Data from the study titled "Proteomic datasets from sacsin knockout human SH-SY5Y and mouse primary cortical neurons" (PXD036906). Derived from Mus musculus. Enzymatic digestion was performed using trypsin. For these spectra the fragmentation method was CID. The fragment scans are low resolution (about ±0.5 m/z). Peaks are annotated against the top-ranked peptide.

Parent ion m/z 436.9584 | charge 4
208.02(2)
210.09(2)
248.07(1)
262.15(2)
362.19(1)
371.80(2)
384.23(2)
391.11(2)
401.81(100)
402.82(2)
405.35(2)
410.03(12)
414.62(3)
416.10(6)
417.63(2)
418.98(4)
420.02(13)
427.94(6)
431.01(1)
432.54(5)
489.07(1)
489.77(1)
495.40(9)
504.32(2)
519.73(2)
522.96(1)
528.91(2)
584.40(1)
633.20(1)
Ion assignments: {"y(2)": 262.15, "y(11)+++": 418.98, "prec-H2O++++": 432.54}
Peptide: (+229.16)-C(+57.02)TSEGNPHELESR
Probability correct: 0.90
Theoretical neutral mass: 1743.8049 Da
Error: -0.2 ppm
Matched intensity: 6%
Backbone bonds with an ion: 2 of 12
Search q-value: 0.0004
Protein match: Striatin-4 (Strn4, P58404)
Taxon: Mus musculus
Order taken from the database: C1-T2, S3-E11, S12-R13